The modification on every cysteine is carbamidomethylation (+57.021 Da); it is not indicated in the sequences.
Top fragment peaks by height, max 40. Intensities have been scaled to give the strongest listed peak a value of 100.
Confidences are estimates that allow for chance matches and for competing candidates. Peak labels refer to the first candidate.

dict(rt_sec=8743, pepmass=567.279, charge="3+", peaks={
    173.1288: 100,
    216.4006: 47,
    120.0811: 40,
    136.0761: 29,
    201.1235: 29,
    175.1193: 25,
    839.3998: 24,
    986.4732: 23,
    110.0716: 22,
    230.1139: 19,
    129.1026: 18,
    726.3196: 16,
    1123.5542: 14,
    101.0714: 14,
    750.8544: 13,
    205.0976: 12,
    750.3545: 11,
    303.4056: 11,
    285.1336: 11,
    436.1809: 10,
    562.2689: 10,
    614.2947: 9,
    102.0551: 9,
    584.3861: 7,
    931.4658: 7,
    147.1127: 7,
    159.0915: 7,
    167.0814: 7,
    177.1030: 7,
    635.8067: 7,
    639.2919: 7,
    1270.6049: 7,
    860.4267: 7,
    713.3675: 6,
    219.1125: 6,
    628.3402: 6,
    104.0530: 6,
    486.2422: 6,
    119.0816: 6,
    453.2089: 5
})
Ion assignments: {"y(1)": 175.1193, "y(3)": 453.2089, "y(4)": 639.2919, "y(5)": 726.3196, "y(6)": 839.3998, "y(7)": 986.4732, "y(8)²⁺": 562.2689, "y(9)": 1270.6049, "y(9)²⁺": 635.8067, "y(11)²⁺": 750.3545, "b(2)": 201.1235, "y(3)-NH3": 436.1809, "a(2)": 173.1288, "internal TQ": 230.1139, "internal FH": 285.1336, "imm Q": 101.0714, "imm H": 110.0716, "imm F": 120.0811, "imm Y": 136.0761, "imm W": 159.0915, "y(11)²⁺ isotope": 750.8544}
ID: TVTQFHFLSWYDR [99%]
Molecular formula: C81H110N20O21
Share of listed intensity explained: 68%
Cleavages seen: 9 of 12
Species: Homo sapiens
Observed mass: 1698.815 Da
Stretches of unproven order: T1-V2, T3-Q4, Y11-D12

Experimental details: Sample species: Homo sapiens. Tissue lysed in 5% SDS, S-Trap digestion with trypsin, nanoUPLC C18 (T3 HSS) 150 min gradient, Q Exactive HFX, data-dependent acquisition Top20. The sample: material: brain tissue; clinical group: idiopathic Parkinson's disease. The proteins were cleaved with trypsin. Fragment ions were generated by HCD.